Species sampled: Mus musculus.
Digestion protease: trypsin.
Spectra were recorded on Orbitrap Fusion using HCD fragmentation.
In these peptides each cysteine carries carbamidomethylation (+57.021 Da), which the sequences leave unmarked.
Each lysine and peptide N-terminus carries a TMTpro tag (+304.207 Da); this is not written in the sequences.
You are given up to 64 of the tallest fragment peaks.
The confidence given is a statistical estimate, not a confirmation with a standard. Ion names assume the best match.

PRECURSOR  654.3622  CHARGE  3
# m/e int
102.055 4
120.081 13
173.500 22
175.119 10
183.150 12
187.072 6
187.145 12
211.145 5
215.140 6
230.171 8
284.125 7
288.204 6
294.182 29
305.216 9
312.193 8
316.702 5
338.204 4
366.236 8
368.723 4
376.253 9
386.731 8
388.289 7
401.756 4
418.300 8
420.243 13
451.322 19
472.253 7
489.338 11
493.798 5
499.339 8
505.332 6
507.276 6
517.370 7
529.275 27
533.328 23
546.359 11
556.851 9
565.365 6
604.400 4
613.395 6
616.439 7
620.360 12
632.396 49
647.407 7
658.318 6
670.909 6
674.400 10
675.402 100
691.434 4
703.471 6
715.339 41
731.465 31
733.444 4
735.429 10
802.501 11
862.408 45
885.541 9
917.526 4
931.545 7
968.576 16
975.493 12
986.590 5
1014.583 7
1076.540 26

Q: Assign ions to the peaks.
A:
* 102.055 = immonium E
* 120.081 = immonium F
* 175.119 = y1
* 183.150 = int. PI-CO
* 187.072 = int. GE
* 187.145 = int. IT-CO
* 211.145 = int. PI
* 215.140 = int. IT
* 284.125 = int. GEP
* 294.182 = int. PIT-H2O
* 305.216 = cleaved tag
* 312.193 = int. PIT
* 376.253 = b1
* 472.253 = y4
* 489.338 = b2
* 529.275 = y5
* 546.359 = b3
* 647.407 = a4
* 658.318 = y6
* 675.402 = b4
* 715.339 = y7
* 862.408 = y8
* 885.541 = b6
* 968.576 = b7-H2O
* 975.493 = y9
* 986.590 = b7
* 1076.540 = y10

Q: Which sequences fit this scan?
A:
1) ALGEPITLFGEGPAER, confident
Probably mixed in: DIVVAETLEDLDKNK (4+), giving y1 451.322, b2 533.328, y2 565.365, b3 632.396, b4 731.465, b5 802.501, b6 931.545